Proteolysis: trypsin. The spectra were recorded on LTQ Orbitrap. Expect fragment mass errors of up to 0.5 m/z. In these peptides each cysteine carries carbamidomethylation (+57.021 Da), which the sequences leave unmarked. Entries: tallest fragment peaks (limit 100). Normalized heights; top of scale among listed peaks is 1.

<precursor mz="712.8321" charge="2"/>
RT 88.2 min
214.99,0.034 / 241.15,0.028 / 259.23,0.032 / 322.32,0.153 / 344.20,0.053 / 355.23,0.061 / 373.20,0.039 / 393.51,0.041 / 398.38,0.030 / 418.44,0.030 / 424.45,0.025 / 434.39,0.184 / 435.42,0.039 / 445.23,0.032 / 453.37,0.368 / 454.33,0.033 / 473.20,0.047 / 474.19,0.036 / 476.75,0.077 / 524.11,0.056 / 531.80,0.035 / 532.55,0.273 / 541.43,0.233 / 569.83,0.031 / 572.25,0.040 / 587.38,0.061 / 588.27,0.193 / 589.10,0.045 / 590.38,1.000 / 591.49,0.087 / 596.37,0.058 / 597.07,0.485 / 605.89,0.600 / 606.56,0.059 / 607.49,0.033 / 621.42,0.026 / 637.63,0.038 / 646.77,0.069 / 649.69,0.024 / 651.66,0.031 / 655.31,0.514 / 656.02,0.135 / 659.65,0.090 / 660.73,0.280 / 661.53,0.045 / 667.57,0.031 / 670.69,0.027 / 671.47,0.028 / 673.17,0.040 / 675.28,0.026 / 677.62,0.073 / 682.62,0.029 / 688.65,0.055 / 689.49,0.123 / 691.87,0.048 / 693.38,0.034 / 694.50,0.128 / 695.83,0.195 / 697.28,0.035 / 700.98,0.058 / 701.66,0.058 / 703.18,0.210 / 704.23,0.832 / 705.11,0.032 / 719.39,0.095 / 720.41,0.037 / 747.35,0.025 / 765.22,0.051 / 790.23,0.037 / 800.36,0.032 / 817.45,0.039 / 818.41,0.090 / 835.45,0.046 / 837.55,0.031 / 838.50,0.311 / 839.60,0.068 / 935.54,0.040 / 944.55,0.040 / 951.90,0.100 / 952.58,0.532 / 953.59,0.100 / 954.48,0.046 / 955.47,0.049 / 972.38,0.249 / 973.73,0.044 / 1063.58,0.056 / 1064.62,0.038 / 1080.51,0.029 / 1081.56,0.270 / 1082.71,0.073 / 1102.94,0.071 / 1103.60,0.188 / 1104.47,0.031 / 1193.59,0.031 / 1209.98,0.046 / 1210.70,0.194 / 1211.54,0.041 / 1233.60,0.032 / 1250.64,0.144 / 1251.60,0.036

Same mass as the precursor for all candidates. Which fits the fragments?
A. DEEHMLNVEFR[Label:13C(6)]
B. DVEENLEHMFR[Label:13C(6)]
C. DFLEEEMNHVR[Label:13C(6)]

Best fit: B

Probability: 99%
Explained peaks: y4 = 596.37; y6 = 838.50; y7 = 952.58; y8 = 1081.56; y8(2+) = 541.43; y9 = 1210.70; y9(2+) = 605.89; y10(2+) = 655.31; b3 = 344.20; b4 = 473.20; b5 = 587.38; y7-NH3 = 935.54; y8-H2O = 1063.58; y8-H2O(2+) = 532.55; y9-NH3 = 1193.59; y9-H2O(2+) = 597.07; b9-NH3 = 1080.51; a4 = 445.23; parent-H2O(2+) = 704.23; y6 iso1 = 839.60; y7 iso1 = 953.59; y8 iso1 = 1082.71; y9 iso1 = 1211.54